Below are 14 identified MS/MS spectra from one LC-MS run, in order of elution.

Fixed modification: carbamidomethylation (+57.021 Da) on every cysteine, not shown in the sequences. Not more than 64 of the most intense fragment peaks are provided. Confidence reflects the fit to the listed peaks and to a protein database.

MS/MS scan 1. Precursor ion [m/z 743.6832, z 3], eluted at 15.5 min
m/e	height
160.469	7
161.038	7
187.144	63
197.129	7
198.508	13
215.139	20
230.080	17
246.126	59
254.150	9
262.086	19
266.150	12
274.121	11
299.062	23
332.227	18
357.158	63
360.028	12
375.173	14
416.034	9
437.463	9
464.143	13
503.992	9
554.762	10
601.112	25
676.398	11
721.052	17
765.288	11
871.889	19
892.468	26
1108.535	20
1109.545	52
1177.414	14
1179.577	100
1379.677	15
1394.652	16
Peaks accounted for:
  332.227 y3 +GKK
  676.398 y6 +TKD
  892.468 y8 +SE
  1108.535 y10 +SE
  1179.577 y11 +A
  215.139 b2 +LT
  375.173 b3 +C
  197.129 b2-H2O
  357.158 b3-H2O
  187.144 a2
  246.126 int(CL-CO)
  262.086 int(TC)
  274.121 int(CL)
  464.143 int(SNM[+15.9949]D)
First choice: LTCLSNM[+15.9949]DVASESETKDGKK
Estimated confidence: fairly high
Competing matches: none

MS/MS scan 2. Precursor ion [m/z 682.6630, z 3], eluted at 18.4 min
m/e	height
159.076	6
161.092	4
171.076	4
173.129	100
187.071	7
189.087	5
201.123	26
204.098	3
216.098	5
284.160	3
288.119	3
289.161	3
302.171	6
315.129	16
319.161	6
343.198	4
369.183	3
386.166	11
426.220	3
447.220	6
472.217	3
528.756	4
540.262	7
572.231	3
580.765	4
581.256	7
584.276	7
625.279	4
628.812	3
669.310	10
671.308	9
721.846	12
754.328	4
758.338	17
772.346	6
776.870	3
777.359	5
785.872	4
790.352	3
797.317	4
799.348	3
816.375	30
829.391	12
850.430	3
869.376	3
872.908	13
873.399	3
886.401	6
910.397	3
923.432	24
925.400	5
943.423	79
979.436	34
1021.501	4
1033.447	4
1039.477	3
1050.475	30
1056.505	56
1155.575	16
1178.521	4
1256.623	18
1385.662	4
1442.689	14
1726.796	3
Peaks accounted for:
  319.161 y3 +GDK
  447.220 y4 +Q
  584.276 y5 +H
  671.308 y6 +S
  758.338 y7 +S
  886.401 y8 +Q
  943.423 y9 +G
  472.217 y9(2+)
  1056.505 y10 +I
  528.756 y10(2+)
  1155.575 y11 +V
  1256.623 y12 +T
  628.812 y12(2+)
  1385.662 y13 +E
  1442.689 y14 +G
  721.846 y14(2+)
  785.872 y15(2+) +Q
  829.391 y16(2+) +S
  872.908 y17(2+) +S
  923.432 y18(2+) +T
  201.123 b2 +SI
  302.171 b3 +T
  790.352 b8
  869.376 y8-NH3
  1039.477 y10-NH3
  776.870 y15-H2O(2+)
  777.359 y15-NH3(2+)
  1726.796 y17-H2O
  284.160 b3-H2O
  772.346 b8-H2O
  873.399 b9-H2O
  173.129 a2
  159.076 int(GE-CO)
  161.092 int(TS-CO)
  171.076 int(TS-H2O)
  187.071 int(GE)
  189.087 int(TS)
  216.098 int(SQ)
  288.119 int(GET)
  315.129 int(QGE)
First choice: SITSSQGETVIGQSSHQGDK
Estimated confidence: high
Competing matches: none

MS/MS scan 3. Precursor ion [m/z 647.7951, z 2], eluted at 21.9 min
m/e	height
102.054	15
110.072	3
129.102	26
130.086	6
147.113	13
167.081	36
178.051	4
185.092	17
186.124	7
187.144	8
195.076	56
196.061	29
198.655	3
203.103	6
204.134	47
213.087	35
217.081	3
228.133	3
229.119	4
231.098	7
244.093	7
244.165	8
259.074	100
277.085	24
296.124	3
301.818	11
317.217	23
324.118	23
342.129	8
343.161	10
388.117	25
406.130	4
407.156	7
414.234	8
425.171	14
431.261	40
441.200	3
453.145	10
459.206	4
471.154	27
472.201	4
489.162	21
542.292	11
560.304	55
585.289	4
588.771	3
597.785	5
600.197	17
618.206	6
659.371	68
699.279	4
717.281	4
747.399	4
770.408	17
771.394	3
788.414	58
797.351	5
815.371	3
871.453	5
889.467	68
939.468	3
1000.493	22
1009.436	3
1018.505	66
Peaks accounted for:
  147.113 y1 +K
  204.134 y2 +G
  317.217 y3 +L
  431.261 y4 +N
  560.304 y5 +E
  659.371 y6 +V
  788.414 y7 +E
  889.467 y8 +T
  1018.505 y9 +E
  277.085 b2 +EM[+15.9949]
  406.130 b3 +E
  129.102 y1-H2O
  130.086 y1-NH3
  186.124 y2-H2O
  414.234 y4-NH3
  542.292 y5-H2O
  770.408 y7-H2O
  771.394 y7-NH3
  871.453 y8-H2O
  1000.493 y9-H2O
  213.087 b2-CH4SO
  259.074 b2-H2O
  342.129 b3-CH4SO
  388.117 b3-H2O
  489.162 b4-H2O
  618.206 b5-H2O
  717.281 b6-H2O
  102.054 a1
  203.103 int(ET-CO)
  228.133 int(NL)
  229.119 int(EV)
  231.098 int(ET)
  244.093 int(EN)
  343.161 int(VEN)
  459.206 int(ETEV)
  472.201 int(EVEN)
First choice: EM[+15.9949]ETEVENLGK
Estimated confidence: high
Competing matches: none

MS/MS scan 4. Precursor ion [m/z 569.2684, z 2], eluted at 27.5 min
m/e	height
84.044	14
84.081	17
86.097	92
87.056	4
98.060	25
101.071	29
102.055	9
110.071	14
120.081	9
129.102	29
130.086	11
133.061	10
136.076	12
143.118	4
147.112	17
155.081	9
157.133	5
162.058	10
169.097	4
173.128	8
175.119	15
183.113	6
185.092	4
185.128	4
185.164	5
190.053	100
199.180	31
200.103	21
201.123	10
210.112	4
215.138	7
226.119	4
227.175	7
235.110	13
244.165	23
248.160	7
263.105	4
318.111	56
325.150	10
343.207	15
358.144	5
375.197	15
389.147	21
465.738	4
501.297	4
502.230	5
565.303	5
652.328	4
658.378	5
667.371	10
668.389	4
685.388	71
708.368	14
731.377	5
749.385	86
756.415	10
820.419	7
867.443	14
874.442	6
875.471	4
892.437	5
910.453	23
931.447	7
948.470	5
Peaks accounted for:
  147.112 y1 +K
  248.160 y2 +T
  565.303 y5 +GM[+15.9949]L
  652.328 y6 +S
  749.385 y7 +P
  375.197 y7(2+)
  820.419 y8 +A
  948.470 y9 +Q
  190.053 b1 +[+42.0106]-M[+15.9949]
  318.111 b2 +Q
  389.147 b3 +A
  129.102 y1-H2O
  130.086 y1-NH3
  685.388 y7-CH4SO
  731.377 y7-H2O
  931.447 y9-NH3
  465.738 y9-H2O(2+)
  325.150 b3-CH4SO
  162.058 a1
  169.097 int(AP)
  185.092 int(PS)
  200.103 int(QA)
  215.138 int(LT)
  502.230 int(PSGM[+15.9949]L)
  84.044 Q-NH3 immonium
  84.081 K-NH3 immonium
  86.097 L/I immonium
  101.071 Q immonium
First choice: [+42.0106]-M[+15.9949]QAPSGM[+15.9949]LTK
Estimated confidence: high
Competing matches: none

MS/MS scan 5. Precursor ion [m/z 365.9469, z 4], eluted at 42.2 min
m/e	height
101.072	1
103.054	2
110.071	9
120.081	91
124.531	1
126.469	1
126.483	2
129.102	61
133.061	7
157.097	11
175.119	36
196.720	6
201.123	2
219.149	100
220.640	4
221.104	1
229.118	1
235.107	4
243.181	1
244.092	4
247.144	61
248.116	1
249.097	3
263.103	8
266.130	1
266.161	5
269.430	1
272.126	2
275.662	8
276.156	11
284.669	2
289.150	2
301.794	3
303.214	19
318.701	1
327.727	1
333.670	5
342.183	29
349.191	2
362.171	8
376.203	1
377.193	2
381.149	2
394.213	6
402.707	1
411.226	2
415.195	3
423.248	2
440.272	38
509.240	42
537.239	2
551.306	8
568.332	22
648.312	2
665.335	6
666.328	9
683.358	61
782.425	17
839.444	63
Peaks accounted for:
  175.119 y1 +R
  303.214 y2 +K
  440.272 y3 +H
  220.640 y3(2+)
  568.332 y4 +Q
  284.669 y4(2+)
  683.358 y5 +D
  342.183 y5(2+)
  782.425 y6 +V
  839.444 y7 +G
  247.144 b2 +FV
  394.213 b3 +F
  509.240 b4 +D
  423.248 y3-NH3
  551.306 y4-NH3
  276.156 y4-NH3(2+)
  666.328 y5-NH3
  333.670 y5-NH3(2+)
  411.226 y7-H2O(2+)
  376.203 b3-H2O
  219.149 a2
  129.102 int(GV-CO)
  157.097 int(GV)
  201.123 int(DL-CO)
  229.118 int(DL)
  235.107 int(FD-CO)
  244.092 int(DQ)
  263.103 int(FD)
  266.161 int(HK)
  272.126 int(GVD)
  362.171 int(VFD)
  381.149 int(DQH)
  101.072 Q immonium
  110.071 H immonium
  120.081 F immonium
First choice: FVFDLGVDQHKR
Estimated confidence: high
Competing matches: none

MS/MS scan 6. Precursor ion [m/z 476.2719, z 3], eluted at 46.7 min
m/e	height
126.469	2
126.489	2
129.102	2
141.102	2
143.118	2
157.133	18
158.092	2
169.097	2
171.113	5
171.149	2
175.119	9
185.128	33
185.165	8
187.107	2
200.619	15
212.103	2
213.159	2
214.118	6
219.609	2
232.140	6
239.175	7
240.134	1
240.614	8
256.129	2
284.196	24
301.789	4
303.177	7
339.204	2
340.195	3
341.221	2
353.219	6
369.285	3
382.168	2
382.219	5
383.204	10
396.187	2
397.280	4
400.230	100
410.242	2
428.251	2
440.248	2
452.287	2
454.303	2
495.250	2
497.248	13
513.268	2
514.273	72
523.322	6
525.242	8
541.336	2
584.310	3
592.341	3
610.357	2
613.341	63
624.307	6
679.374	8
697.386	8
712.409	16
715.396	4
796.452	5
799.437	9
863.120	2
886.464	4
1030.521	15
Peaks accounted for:
  175.119 y1 +R
  232.140 y2 +G
  303.177 y3 +A
  400.230 y4 +P
  200.619 y4(2+)
  514.273 y5 +N
  613.341 y6 +V
  712.409 y7 +V
  799.437 y8 +S
  1030.521 y11 +GSS
  185.128 b2 +LA
  284.196 b3 +V
  397.280 b4 +I
  454.303 b5 +G
  541.336 b6 +S
  715.396 b8 +SS
  158.092 y1-NH3
  382.219 y4-H2O
  383.204 y4-NH3
  497.248 y5-NH3
  523.322 b6-H2O
  610.357 b7-H2O
  697.386 b8-H2O
  796.452 b9-H2O
  157.133 a2
  369.285 a4
  141.102 int(PA-CO)
  143.118 int(AV-CO)
  169.097 int(PA)
  171.113 int(AV)
  185.165 int(VI-CO)
  187.107 int(SV)
  212.103 int(NP)
  213.159 int(VI)
  214.118 int(VN)
  410.242 int(VVNP)
First choice: LAVIGSSSVVNPAGR
Estimated confidence: high
Competing matches: none

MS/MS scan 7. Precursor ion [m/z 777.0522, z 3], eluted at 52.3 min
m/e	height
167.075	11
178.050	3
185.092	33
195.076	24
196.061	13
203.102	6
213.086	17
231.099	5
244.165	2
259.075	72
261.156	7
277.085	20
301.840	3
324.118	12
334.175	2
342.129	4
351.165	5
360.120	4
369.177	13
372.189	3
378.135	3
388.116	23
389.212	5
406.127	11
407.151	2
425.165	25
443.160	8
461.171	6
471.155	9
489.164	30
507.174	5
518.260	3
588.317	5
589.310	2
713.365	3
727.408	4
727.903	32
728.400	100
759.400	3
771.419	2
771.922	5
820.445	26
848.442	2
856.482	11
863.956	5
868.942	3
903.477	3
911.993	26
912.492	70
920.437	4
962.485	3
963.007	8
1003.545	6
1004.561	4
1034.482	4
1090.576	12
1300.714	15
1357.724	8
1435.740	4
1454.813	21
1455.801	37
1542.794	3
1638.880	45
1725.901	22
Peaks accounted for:
  261.156 y3 +GGK
  389.212 y4 +Q
  518.260 y5 +E
  728.400 y7 +PL
  856.482 y8 +K
  1003.545 y9 +F
  1090.576 y10 +S
  1300.714 y12 +PL
  1357.724 y13 +G
  1454.813 y14 +P
  727.903 y14(2+)
  771.419 y15(2+) +S
  1638.880 y16 +P
  1725.901 y17 +S
  911.993 y18(2+) +P
  277.085 b2 +EM[+15.9949]
  406.127 b3 +E
  507.174 b4 +T
  372.189 y4-NH3
  903.477 y18-NH3(2+)
  213.086 b2-CH4SO
  259.075 b2-H2O
  342.129 b3-CH4SO
  388.116 b3-H2O
  489.164 b4-H2O
  378.135 a3
  185.092 int(PS)
  203.102 int(ET-CO)
  231.099 int(ET)
  369.177 int(PSPS)
First choice: EM[+15.9949]ETPSPSPGPLSFKPLEQGGK
Estimated confidence: high
Competing matches: none

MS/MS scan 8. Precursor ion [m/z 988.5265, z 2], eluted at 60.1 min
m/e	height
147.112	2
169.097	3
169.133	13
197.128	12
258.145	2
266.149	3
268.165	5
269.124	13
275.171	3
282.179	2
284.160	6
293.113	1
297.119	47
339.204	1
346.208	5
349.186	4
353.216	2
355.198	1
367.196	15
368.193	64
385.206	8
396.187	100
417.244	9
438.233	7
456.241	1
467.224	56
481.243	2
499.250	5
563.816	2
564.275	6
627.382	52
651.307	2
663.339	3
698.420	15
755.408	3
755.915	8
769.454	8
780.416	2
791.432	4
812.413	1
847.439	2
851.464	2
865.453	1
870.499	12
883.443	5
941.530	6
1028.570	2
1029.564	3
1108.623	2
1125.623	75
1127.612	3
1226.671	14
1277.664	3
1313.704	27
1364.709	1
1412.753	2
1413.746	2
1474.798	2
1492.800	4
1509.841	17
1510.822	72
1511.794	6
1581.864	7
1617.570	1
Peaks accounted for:
  147.112 y1 +K
  275.171 y2 +Q
  346.208 y3 +A
  417.244 y4 +A
  627.382 y6 +PI
  698.420 y7 +A
  769.454 y8 +A
  870.499 y9 +T
  941.530 y10 +A
  1028.570 y11 +S
  1125.623 y12 +P
  1226.671 y13 +T
  1313.704 y14 +S
  755.408 y16(2+) +PV
  297.119 b4
  396.187 b5 +V
  467.224 b6 +A
  564.275 b7 +P
  663.339 b8 +V
  258.145 y2-NH3
  1492.800 y16-NH3
  269.124 a4
  368.193 a5
  169.097 int(AP)
  169.133 int(PV-CO)
  197.128 int(PV)
  266.149 int(PVS-H2O)
  268.165 int(VAP)
  282.179 int(API)
  284.160 int(PVS)
  339.204 int(AVAP)
  353.216 int(AAPI)
  355.198 int(APVS)
  385.206 int(PVST)
  499.250 int(PSATAA)
First choice: [-17.0265]-QGGAVAPVSTPSATAAPIAAQK
Estimated confidence: high
Competing matches: none

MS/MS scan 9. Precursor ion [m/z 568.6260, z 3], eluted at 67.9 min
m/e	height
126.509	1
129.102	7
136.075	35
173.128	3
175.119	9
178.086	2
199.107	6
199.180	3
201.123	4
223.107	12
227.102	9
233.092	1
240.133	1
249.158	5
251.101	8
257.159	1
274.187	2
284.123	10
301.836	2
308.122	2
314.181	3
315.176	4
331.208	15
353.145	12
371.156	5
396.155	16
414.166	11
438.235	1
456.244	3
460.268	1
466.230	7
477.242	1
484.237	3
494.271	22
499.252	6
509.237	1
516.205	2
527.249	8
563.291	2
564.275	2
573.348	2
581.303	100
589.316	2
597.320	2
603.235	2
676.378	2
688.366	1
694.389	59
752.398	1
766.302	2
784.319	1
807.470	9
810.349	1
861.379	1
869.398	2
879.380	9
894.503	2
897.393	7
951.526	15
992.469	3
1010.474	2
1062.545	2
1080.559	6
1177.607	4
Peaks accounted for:
  175.119 y1 +R
  274.187 y2 +V
  331.208 y3 +G
  494.271 y4 +Y
  581.303 y5 +S
  694.389 y6 +I
  807.470 y7 +L
  894.503 y8 +S
  951.526 y9 +G
  1080.559 y10 +E
  1177.607 y11 +P
  589.316 y11(2+)
  251.101 b2 +YS
  414.166 b3 +Y
  527.249 b4 +I
  897.393 b8
  1010.474 b9 +L
  257.159 y2-NH3
  314.181 y3-NH3
  477.242 y4-NH3
  563.291 y5-H2O
  564.275 y5-NH3
  676.378 y6-H2O
  1062.545 y10-H2O
  233.092 b2-H2O
  396.155 b3-H2O
  509.237 b4-H2O
  879.380 b8-H2O
  992.469 b9-H2O
  223.107 a2
  499.252 a4
  869.398 a8
  173.128 int(SL-CO)
  199.107 int(PE-CO)
  201.123 int(SL)
  227.102 int(PE)
  284.123 int(PEG)
  308.122 int(SYG)
  371.156 int(PEGS)
  484.237 int(PEGSL)
  597.320 int(PEGSLI)
  136.075 Y immonium
First choice: YSYIPEGSLISYGVR
Estimated confidence: high
Competing matches: none

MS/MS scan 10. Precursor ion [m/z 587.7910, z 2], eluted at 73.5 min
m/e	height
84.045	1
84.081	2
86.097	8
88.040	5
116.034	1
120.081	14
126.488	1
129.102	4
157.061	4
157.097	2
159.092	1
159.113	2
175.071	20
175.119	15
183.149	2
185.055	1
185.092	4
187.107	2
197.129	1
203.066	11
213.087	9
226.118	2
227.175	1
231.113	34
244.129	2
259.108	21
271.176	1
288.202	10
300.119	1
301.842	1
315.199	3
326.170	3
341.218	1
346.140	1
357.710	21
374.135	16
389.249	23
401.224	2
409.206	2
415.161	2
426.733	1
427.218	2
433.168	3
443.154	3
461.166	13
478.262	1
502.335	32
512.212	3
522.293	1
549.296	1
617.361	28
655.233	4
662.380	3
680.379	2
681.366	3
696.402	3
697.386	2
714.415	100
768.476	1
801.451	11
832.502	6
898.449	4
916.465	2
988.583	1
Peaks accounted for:
  175.119 y1 +R
  288.202 y2 +L
  389.249 y3 +T
  502.335 y4 +L
  617.361 y5 +D
  714.415 y6 +P
  357.710 y6(2+)
  801.451 y7 +S
  401.224 y7(2+)
  916.465 y8 +D
  259.108 b2 +[-17.0265]-QF
  374.135 b3 +D
  461.166 b4 +S
  271.176 y2-NH3
  696.402 y6-H2O
  697.386 y6-NH3
  443.154 b4-H2O
  655.233 b6-H2O
  84.045 a1
  231.113 a2
  346.140 a3
  433.168 a4
  157.097 int(SP-CO)
  175.071 int(DS-CO)
  185.055 int(DS-H2O)
  185.092 int(SP)
  203.066 int(DS)
  213.087 int(PD)
  300.119 int(DSP)
  326.170 int(PDL)
  427.218 int(PDLT)
  86.097 L/I immonium
  88.040 D immonium
  120.081 F immonium
First choice: [-17.0265]-QFDSPDLTLR
Estimated confidence: high
Competing matches: none

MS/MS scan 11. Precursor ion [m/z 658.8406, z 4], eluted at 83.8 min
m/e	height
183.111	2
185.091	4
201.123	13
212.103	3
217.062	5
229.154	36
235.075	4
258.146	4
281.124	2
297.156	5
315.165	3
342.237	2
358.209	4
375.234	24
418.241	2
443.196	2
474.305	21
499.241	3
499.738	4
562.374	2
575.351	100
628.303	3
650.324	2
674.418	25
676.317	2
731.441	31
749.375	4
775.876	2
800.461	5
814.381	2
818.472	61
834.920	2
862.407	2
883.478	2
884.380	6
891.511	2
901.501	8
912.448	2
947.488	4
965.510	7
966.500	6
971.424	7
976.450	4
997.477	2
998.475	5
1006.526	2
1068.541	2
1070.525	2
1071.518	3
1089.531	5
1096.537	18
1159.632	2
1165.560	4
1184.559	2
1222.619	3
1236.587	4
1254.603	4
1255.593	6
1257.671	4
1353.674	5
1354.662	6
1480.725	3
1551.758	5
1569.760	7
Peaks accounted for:
  375.234 y3 +SLR
  474.305 y4 +V
  575.351 y5 +T
  674.418 y6 +V
  731.441 y7 +G
  818.472 y8 +S
  965.510 y9 +M[+15.9949]
  201.123 b2 +LS
  315.165 b3 +N
  749.375 b14(2+)
  358.209 y3-NH3
  800.461 y8-H2O
  947.488 y9-H2O
  183.111 b2-H2O
  297.156 b3-H2O
  1551.758 b15-NH3
  775.876 b15-H2O(2+)
  1071.518 b21-NH3(2+)
  185.091 int(PS)
  212.103 int(NP)
  217.062 int(M[+15.9949]S-H2O)
  235.075 int(M[+15.9949]S)
  258.146 int(VSA)
First choice: LSNPSYGDLNHLVSAVM[+15.9949]SGVTVSLR
Estimated confidence: fairly high
Competing matches: none

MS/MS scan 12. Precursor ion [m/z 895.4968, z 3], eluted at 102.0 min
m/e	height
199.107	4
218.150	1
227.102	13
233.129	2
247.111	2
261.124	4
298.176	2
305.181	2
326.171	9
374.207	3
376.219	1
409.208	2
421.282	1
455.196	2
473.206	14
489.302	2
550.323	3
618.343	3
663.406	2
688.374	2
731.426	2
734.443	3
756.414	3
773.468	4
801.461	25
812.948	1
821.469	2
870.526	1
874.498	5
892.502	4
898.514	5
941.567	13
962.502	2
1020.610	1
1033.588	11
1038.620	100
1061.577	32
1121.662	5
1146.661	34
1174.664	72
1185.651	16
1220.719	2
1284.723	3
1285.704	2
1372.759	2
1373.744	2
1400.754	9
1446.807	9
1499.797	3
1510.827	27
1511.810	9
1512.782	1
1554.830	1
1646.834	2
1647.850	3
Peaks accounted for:
  218.150 y2 +AK
  305.181 y3 +S
  376.219 y4 +A
  489.302 y5 +L
  618.343 y6 +E
  731.426 y7 +L
  941.567 y9 +PL
  1038.620 y10 +P
  1185.651 y11 +M[+15.9949]
  1284.723 y12 +V
  1510.827 y14 +PE
  688.374 b6
  801.461 b7 +L
  898.514 b8 +P
  1061.577 b9 +Y
  1174.664 b10 +L
  1400.754 b12 +PE
  1020.610 y10-H2O
  1121.662 y11-CH4SO
  1220.719 y12-CH4SO
  773.468 a7
  1033.588 a9
  1146.661 a10
  1372.759 a12
  199.107 int(PE-CO)
  227.102 int(PE)
  233.129 int(PY-CO)
  247.111 int(VM[+15.9949])
  261.124 int(PY)
  326.171 int(PEV)
  374.207 int(LPY)
  421.282 int(PPLL)
  473.206 int(PEVM[+15.9949])
  550.323 int(PPLLE)
  663.406 int(PPLLEL)
First choice: VLGRDFLPYLPEVM[+15.9949]PPLLELASAK
Estimated confidence: high
Competing matches: none

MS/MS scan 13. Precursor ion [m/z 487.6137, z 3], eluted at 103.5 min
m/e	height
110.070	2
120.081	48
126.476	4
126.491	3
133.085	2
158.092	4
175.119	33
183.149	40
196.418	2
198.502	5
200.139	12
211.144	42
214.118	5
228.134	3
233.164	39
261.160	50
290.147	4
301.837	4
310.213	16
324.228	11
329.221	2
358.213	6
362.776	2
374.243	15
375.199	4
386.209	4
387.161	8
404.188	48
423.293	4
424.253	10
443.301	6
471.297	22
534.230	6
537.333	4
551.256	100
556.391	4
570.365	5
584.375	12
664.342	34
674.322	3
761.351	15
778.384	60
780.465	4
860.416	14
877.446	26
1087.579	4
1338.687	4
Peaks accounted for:
  175.119 y1 +R
  290.147 y2 +D
  404.188 y3 +N
  551.256 y4 +F
  664.342 y5 +L
  778.384 y6 +N
  877.446 y7 +V
  1087.579 y9 +PI
  261.160 b2 +LF
  374.243 b3 +L
  471.297 b4 +P
  584.375 b5 +I
  158.092 y1-NH3
  387.161 y3-NH3
  534.230 y4-NH3
  761.351 y6-NH3
  780.465 b7-NH3
  233.164 a2
  443.301 a4
  183.149 int(LP-CO)
  200.139 int(NL-CO)
  211.144 int(LP)
  214.118 int(VN)
  228.134 int(NL)
  310.213 int(PIV)
  324.228 int(LPI)
  358.213 int(FLP)
  375.199 int(NLF)
  423.293 int(LPIV)
  424.253 int(PIVN)
  120.081 F immonium
First choice: LFLPIVNLFNDR
Estimated confidence: high
Competing matches: none

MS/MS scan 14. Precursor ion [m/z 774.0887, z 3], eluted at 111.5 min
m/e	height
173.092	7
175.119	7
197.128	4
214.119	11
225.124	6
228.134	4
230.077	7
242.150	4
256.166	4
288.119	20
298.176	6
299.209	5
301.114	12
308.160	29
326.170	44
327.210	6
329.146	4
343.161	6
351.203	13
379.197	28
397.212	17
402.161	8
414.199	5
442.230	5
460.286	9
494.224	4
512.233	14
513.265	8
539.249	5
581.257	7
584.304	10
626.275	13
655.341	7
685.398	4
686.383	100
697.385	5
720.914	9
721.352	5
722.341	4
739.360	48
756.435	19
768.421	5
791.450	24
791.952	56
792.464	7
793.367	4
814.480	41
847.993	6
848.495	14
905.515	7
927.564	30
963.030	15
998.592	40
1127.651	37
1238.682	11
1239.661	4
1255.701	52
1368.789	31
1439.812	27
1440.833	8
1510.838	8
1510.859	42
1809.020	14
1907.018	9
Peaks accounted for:
  175.119 y1 +R
  460.286 y4 +TLA
  686.383 y6 +PE
  814.480 y7 +K
  927.564 y8 +L
  998.592 y9 +A
  1127.651 y10 +E
  1255.701 y11 +Q
  1368.789 y12 +I
  1439.812 y13 +A
  1510.859 y14 +A
  791.450 y15(2+) +A
  847.993 y16(2+) +L
  1809.020 y17 +N
  225.124 b2 +[-17.0265]-QL
  326.170 b3 +T
  397.212 b4 +A
  512.233 b5 +D
  626.275 b6 +N
  739.360 b7 +L
  1238.682 y11-NH3
  1907.018 y18-NH3
  308.160 b3-H2O
  379.197 b4-H2O
  494.224 b5-H2O
  721.352 b7-H2O
  722.341 b7-NH3
  793.367 b8-NH3
  197.128 a2
  298.176 a3
  768.421 precursor-NH3(3+)
  173.092 int(TA)
  214.119 int(AAA)
  228.134 int(NL)
  230.077 int(DN)
  242.150 int(IQ)
  256.166 int(LAA)
  288.119 int(TAD)
  301.114 int(ADN)
  329.146 int(QEA)
  343.161 int(DNL)
  402.161 int(TADN)
  414.199 int(ADNL)
  442.230 int(AIQE)
First choice: [-17.0265]-QLTADNLAAAIQEALKPETLAR
Estimated confidence: high
Competing matches: none

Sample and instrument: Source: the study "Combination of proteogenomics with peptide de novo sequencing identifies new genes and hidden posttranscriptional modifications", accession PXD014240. The sample originates from Sordaria macrospora. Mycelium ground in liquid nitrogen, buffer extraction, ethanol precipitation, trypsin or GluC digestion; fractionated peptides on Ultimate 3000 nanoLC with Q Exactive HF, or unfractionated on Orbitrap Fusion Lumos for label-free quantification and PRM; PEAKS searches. Experimental condition: strain: R19027 (wild type); genotype: wild type; genome: PRJNA391581; material: mycelium; time: 7 days; medium: BMM liquid medium; method: trypsin digestion, pH 8. Protease used: trypsin.